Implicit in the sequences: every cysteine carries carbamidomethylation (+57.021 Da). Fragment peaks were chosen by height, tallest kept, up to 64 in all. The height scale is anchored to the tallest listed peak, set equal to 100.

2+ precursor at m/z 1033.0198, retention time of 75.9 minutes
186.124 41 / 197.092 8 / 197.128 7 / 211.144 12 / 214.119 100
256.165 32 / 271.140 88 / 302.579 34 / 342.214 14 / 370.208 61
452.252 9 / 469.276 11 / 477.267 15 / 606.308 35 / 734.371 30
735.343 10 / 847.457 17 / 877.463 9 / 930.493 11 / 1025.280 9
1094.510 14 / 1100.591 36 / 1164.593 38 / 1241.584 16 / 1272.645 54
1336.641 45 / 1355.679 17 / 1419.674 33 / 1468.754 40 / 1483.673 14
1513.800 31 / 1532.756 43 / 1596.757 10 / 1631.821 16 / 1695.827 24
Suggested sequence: NVGVVLM[+15.9949]GDGLM[+15.9949]IQEGSSVK
Confidence: 99%
Also possible: -
PTMs: oxidation on M7 and oxidation on M12
Chemical formula: C86H149N23O31S2
Calculated monoisotopic mass: 2064.0231 Da
Precursor mass error: +0.9 ppm
Explained intensity: 80%
Fragment assignments:
477.267  y5
606.308  y6
734.371  y7
847.457  y8
1164.593  y11
1336.641  y13
1483.673  y14
1596.757  y15
1695.827  y16
214.119  b2
271.140  b3
370.208  b4
469.276  b5
930.493  y9-CH4SO
1100.591  y11-CH4SO
1272.645  y13-CH4SO
1419.674  y14-CH4SO
1532.756  y15-CH4SO
1631.821  y16-CH4SO
197.092  b2-NH3
452.252  b5-NH3
186.124  a2
342.214  a4
256.165  VGV internal

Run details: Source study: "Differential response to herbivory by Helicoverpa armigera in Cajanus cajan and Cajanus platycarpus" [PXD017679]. In terms of species, the sample is from Cajanus cajan. Proteins were cut into peptides with trypsin. The instrument in this experiment was Q Exactive HF.